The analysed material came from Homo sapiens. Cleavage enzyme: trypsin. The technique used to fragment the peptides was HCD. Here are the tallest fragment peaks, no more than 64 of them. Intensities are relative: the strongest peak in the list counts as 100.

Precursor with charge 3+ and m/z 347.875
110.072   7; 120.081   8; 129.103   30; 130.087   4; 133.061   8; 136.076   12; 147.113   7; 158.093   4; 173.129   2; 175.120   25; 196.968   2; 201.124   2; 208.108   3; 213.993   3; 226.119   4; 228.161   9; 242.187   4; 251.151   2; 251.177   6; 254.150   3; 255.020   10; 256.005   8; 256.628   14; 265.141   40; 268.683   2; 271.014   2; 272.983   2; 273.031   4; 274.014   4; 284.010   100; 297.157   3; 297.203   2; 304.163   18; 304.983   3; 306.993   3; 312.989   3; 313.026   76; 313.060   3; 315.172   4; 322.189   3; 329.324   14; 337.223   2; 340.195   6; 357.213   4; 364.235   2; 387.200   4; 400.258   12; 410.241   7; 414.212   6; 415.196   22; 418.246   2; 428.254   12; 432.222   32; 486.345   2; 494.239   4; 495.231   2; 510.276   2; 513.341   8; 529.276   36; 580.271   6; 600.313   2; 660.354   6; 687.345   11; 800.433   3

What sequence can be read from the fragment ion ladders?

Precursor record: m/z 347.875 | charge 3+ | neutral mass 1040.603 Da.

y series | from C-terminus | start H2O + H+ (19.018):
y1 175.120: +156.102 = R
y2 304.163: +129.043 = E
y3 432.222: +128.059 = Q
y4 529.276: +97.054 = P
y5 600.313: +71.037 = A
y6 687.345: +87.032 = S
y7 800.433: +113.088 = L/I
Beyond the last y ion, up to the whole peptide (MH+): 241.18 = a gap that may be K + L/I (this step gives no order)

With a proton (1.007) as the starting point, the b ladder from the N-terminus reads:
b2 242.187: +241.180 = a gap that may be K + L/I (this step gives no order)
b? 513.341: +271.154 = a stretch that the mass alone does not identify

Combined: [gap 241.180]LSAPQER. These steps give only the mass of each gap. Read L as L or I.

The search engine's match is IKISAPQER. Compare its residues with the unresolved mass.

241.180 = IK (calculated 241.179)
The whole peptide comes to 1040.598 Da, against 1040.603 measured.

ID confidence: 0.99
Fragment annotation: y1 (175.120); y2 (304.163); y3 (432.222); y4 (529.276); y4++ (265.141); y5 (600.313); y6 (687.345); y7 (800.433); b2 (242.187); b5 (513.341); y1-NH3 (158.093); y3-H2O (414.212); y3-NH3 (415.196); y4-NH3++ (256.628); internal-APQ (297.157); internal-KISA (400.258)